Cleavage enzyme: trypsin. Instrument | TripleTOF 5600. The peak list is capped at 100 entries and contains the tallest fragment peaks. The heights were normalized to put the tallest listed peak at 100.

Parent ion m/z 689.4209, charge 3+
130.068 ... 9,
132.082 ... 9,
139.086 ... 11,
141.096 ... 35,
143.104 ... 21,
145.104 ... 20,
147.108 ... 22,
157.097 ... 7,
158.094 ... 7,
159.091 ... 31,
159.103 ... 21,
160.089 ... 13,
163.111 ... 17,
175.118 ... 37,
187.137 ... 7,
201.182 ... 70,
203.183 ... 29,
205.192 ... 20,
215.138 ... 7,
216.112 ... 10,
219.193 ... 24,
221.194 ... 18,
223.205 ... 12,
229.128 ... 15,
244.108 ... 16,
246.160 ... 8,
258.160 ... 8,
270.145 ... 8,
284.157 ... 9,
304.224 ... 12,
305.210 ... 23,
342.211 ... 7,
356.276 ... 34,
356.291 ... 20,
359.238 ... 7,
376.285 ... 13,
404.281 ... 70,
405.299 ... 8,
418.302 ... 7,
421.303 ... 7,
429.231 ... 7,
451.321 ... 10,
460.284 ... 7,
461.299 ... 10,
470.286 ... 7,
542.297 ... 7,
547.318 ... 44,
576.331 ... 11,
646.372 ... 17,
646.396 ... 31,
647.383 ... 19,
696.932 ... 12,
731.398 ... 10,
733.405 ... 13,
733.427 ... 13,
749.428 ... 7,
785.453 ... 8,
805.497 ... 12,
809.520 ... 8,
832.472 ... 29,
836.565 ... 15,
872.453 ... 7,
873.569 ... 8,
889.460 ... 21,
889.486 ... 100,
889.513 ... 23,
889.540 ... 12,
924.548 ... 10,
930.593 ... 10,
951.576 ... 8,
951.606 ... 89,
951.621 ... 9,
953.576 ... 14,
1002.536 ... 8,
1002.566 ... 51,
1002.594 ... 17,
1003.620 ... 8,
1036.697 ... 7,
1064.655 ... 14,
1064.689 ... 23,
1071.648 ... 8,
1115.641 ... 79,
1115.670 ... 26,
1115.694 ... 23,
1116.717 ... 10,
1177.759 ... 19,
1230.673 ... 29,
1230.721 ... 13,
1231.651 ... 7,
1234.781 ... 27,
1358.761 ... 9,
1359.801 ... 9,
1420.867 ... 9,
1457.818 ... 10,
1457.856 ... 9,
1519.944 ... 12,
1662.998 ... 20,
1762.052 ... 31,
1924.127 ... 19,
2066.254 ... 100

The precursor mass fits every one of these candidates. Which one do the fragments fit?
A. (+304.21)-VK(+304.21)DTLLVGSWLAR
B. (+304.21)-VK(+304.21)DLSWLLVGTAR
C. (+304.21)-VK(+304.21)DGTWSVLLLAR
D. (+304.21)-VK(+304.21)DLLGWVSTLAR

Option D, (+304.21)-VK(+304.21)DLLGWVSTLAR. For the b and y ions, the match counts are 8 for A, 9 for B, 8 for C and 19 for D.

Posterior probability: 0.99
Peak identities: 889.486 y8, 2066.254 parent, 951.606 b3, 404.281 b1, 1002.566 y9, 547.318 y5, 175.118 y1, 159.091 imm(W), 646.396 y6, 1230.673 y11, 832.472 y7, 1234.781 b6, 1115.670 y10, 305.210 intact tag, 1064.689 b4, 1662.998 y12, 1177.759 b5, 229.128 y2-NH3, 376.285 a1, 1519.944 b8, 1420.867 b7, 246.160 y2, 158.094 y1-NH3, 872.453 y8-NH3, 1036.697 a4, 359.238 y3, 460.284 y4, 342.211 y3-NH3